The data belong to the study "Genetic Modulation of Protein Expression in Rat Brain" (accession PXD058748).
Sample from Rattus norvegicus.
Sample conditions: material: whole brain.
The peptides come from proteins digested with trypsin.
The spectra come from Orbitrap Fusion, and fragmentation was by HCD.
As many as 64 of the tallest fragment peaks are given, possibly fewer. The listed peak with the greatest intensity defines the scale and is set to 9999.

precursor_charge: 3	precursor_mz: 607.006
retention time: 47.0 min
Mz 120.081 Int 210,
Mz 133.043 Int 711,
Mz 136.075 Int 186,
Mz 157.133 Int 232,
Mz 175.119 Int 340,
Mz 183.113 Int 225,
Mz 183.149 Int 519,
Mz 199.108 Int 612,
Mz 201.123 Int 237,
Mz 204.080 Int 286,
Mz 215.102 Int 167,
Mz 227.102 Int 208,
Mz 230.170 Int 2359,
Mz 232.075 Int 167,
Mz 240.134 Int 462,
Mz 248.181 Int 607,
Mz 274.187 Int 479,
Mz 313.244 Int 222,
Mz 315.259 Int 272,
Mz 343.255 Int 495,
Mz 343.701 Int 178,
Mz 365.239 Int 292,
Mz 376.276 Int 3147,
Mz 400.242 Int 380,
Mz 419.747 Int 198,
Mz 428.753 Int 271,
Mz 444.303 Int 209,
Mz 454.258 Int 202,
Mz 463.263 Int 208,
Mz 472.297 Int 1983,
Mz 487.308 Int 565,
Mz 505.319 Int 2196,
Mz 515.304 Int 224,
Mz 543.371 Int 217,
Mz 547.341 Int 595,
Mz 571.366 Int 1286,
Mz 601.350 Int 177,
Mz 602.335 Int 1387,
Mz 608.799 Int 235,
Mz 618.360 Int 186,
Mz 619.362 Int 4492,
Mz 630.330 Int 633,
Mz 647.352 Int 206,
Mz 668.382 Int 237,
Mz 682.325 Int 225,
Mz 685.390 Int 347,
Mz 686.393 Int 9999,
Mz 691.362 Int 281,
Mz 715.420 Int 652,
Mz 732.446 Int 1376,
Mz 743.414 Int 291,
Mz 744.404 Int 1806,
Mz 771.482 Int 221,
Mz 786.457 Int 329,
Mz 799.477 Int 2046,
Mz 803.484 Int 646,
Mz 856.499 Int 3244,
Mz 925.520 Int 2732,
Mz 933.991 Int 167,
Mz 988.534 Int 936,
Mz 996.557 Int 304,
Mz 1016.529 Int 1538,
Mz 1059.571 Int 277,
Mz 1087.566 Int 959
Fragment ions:
mz,ion
686.393,b(4)
619.362,y(3)
856.499,b(6)
376.276,y(1)
230.170,tag ion
505.319,y(2)
799.477,b(5)
472.297,b(2)
1016.529,b(7)
602.335,y(3)-NH3
732.446,y(4)
571.366,b(3)
1087.566,b(8)
988.534,a(7)
133.043,imm. C(cam)
715.420,y(4)-NH3
803.484,y(5)
487.308,y(2)-H2O
343.255,b(1)
786.457,y(5)-NH3
204.080,internal-C[Carbamidomethyl]A-CO
1059.571,a(8)
315.259,a(1)
668.382,b(4)-H2O
771.482,a(5)
543.371,a(3)
444.303,a(2)
601.350,y(3)-H2O
215.102,internal-VD
232.075,internal-C[Carbamidomethyl]A
ID: [TMT6plex]-LEVDLGC[Carbamidomethyl]ALNEK[TMT6plex] (confidence 0.99)
Intensity explained: 75%; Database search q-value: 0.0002; From protein: Golgin subfamily A member 4 (Golga4, Q5U4E6); Taxon: Rattus norvegicus; Precursor neutral mass: 1817.996 Da